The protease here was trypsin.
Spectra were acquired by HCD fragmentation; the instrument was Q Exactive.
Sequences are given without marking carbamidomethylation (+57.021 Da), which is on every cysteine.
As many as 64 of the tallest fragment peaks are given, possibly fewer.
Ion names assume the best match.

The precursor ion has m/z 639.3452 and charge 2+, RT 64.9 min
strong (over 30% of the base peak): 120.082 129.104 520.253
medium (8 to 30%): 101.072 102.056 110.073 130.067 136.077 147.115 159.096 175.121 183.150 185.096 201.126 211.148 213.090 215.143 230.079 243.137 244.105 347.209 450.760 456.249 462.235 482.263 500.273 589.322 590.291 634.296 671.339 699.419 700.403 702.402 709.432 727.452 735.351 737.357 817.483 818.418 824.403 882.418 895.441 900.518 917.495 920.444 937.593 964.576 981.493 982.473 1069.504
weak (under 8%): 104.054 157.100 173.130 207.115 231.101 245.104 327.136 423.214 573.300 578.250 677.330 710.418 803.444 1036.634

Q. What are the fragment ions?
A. 102.056 is a1, 120.082 is F immonium, 129.104 is y1-H2O, 147.115 is y1, 201.126 is y2-NH3, 213.090 is b2-H2O, 231.101 is b2, 450.760 is y8++, 589.322 is y5, 671.339 is b6-H2O, 702.402 is y6, 803.444 is y7, 900.518 is y8

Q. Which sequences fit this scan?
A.
* ETFPTILEEAK: very high, 99%

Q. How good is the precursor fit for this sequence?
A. The mass error is +16.2 ppm, as the calculated m/z is 639.3348.